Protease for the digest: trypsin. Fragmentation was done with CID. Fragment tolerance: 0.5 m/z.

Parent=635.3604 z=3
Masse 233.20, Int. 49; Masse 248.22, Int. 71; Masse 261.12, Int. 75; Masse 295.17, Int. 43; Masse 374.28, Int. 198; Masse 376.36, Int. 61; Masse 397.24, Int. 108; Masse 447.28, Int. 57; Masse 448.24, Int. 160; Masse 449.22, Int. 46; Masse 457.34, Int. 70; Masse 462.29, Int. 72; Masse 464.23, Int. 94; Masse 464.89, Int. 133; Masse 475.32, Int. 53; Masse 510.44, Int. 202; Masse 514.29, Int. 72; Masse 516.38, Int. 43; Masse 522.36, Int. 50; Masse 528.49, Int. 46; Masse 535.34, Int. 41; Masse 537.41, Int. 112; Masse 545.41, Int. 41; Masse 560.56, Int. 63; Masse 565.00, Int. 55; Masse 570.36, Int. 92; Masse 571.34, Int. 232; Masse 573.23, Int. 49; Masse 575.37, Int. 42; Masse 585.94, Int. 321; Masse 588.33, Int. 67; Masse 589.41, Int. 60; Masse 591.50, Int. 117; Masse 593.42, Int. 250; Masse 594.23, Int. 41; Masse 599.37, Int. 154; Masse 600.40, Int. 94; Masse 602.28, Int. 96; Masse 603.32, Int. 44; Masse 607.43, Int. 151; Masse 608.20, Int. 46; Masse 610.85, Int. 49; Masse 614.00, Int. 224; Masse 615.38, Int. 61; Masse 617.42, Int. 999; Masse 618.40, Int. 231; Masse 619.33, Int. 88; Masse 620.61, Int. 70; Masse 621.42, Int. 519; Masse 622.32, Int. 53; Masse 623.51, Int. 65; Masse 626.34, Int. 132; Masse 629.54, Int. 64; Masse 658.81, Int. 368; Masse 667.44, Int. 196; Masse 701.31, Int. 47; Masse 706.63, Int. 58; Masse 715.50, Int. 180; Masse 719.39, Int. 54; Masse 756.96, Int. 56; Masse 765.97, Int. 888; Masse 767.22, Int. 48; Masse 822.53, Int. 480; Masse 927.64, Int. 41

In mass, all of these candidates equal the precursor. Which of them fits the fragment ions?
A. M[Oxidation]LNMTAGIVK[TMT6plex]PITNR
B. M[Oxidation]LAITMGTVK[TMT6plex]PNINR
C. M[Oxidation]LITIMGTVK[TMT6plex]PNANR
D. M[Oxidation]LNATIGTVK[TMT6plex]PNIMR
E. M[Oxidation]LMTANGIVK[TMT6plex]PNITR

C fits best. The matched b and y ions number 7 for A, 6 for B, 15 for C, 3 for D and 8 for E.

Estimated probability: 99%
Assignments: {"571.34": "y5+", "464.89": "y6++", "514.29": "y7++", "565.00": "y8++", "593.42": "y9++", "658.81": "y10++", "715.50": "y11++", "765.97": "y12++", "822.53": "y13++", "261.12": "b2+", "374.28": "b3+", "475.32": "b4+", "588.33": "b5+", "719.39": "b6+", "667.44": "b10++", "570.36": "b5-H2O+", "233.20": "a2+"}